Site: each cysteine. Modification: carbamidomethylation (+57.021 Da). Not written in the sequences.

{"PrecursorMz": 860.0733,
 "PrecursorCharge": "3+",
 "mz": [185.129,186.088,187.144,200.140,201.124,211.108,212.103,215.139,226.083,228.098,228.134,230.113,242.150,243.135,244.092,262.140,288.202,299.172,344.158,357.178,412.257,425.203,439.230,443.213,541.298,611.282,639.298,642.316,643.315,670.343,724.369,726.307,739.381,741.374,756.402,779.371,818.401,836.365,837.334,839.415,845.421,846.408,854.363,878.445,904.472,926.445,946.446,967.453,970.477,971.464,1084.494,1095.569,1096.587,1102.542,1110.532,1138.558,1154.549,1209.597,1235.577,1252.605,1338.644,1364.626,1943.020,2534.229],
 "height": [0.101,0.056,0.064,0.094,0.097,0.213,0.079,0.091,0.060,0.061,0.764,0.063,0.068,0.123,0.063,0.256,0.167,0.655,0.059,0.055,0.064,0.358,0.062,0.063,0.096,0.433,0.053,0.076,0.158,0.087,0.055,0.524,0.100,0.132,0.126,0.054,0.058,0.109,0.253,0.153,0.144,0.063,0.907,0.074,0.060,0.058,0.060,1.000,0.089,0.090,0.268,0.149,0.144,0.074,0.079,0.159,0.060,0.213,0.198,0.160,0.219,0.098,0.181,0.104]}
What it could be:
- VQALEEANNDLENK[Carbamyl]IQDWYDK 90%
Formula: C111H168N30O41 | Calculated monoisotopic mass: 2577.1983 Da | Mass error: -0.1 ppm | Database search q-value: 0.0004 | Taxon: Homo sapiens | Neutral mass: 2577.198 Da | Order taken from the database: V1-Q2, N8-D10, L11-E12, D20-K21
Peaks accounted for: internal AL = 185.129, internal AN = 186.088, a2 = 200.140, b2-NH3 = 211.108, internal LE-CO = 215.139, internal EN-H2O = 226.083, b2 = 228.134, internal IQ = 242.150, internal LE = 243.135, internal EN = 244.092, y2 = 262.140, b3 = 299.172, internal LEN = 357.178, b4 = 412.257, y3 = 425.203, internal ALEE = 443.213, b5 = 541.298, y4 = 611.282, b6 = 670.343, y5 = 726.307, b7 = 741.374, y6-H2O = 836.365, y6-NH3 = 837.334, y6 = 854.363, y7 = 967.453, b10 = 1084.494, y8 = 1138.558, y9-NH3 = 1235.577, y9 = 1252.605, y10-NH3 = 1364.626

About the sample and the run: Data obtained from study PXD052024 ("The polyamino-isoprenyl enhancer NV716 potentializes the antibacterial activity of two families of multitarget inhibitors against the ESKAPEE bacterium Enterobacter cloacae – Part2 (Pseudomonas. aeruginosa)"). The sample was prepared from Pseudomonas aeruginosa BWHPSA046. Sample conditions: strain: PAO1; material: total cell lysate; extract: streptavidin enrichment of desthiobiotin-clicked proteins. Cleavage enzyme: trypsin. Note that the instrument was Q Exactive Plus. These are deconvoluted peaks, so an ion of higher charge, the precursor included, can appear at its 1+ m/z.